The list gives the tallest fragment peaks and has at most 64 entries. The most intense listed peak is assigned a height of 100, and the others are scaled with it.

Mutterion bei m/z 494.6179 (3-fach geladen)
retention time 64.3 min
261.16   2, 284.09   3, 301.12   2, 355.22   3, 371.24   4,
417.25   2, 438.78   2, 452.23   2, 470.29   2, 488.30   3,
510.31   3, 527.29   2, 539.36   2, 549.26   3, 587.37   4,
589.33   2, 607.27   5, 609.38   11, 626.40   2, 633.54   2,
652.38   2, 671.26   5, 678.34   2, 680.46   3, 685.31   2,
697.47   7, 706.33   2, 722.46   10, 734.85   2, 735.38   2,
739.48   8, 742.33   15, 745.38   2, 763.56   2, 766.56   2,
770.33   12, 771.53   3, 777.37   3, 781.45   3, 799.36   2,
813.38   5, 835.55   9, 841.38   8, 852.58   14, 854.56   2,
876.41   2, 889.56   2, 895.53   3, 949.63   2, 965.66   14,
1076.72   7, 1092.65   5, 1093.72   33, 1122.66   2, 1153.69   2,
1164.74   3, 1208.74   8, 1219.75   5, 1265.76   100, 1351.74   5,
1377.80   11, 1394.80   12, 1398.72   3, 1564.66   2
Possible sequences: {"SEGDQLLIVRPVR": 0.99}
Modifications: none; Mass error: -2.9 ppm; Intensity explained: 59%; Bonds covered: 9 of 12; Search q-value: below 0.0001; Source protein: V-set and immunoglobulin domain-containing protein 10-like (VSIG10L, Q86VR7); Residues: 358-370; Precursor neutral mass: 1480.832 Da; Residues whose order the peaks leave open: V9-R10, P11-R13
Fragment matches: 371.24 [y3]; 510.31 [y4-NH3]; 609.38 [y5-NH3]; 626.40 [y5]; 722.46 [y6-NH3]; 739.48 [y6]; 835.55 [y7-NH3]; 852.58 [y7]; 965.66 [y8]; 1093.72 [y9]; 1208.74 [y10]; 1265.76 [y11]; 1377.80 [y12-NH3]; 1394.80 [y12]

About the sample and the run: Sample origin: Homo sapiens. Conditions of this sample: material: esophageal biopsy. The digestion used trypsin. The mass spectrometer was timsTOF Pro 2.